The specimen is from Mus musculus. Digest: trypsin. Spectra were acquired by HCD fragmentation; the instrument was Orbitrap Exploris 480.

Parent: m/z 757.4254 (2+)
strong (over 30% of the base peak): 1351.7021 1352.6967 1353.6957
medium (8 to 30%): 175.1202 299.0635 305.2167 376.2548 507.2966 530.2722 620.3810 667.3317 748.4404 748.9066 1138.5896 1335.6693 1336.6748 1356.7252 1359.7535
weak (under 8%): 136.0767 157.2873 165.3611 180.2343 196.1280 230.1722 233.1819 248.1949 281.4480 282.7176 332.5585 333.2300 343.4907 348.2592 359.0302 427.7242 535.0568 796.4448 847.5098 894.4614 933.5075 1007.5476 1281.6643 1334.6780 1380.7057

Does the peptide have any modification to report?
Yes. Mods: a TMTpro tag on the N-terminus.

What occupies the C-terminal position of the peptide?
Arginine (R).

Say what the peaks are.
[(175.1202, "y_1"), (305.2167, "tag ion"), (348.2592, "a_1"), (376.2548, "b_1"), (507.2966, "b_2"), (530.2722, "y_6"), (620.3810, "b_3"), (667.3317, "y_7"), (748.4404, "b_4"), (748.9066, "p-NH3++"), (847.5098, "b_5"), (894.4614, "y_9"), (1007.5476, "y_10"), (1138.5896, "y_11")]

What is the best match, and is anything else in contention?
(tmtpro)-AMLQVHGGSGPR
Confidence: 0.90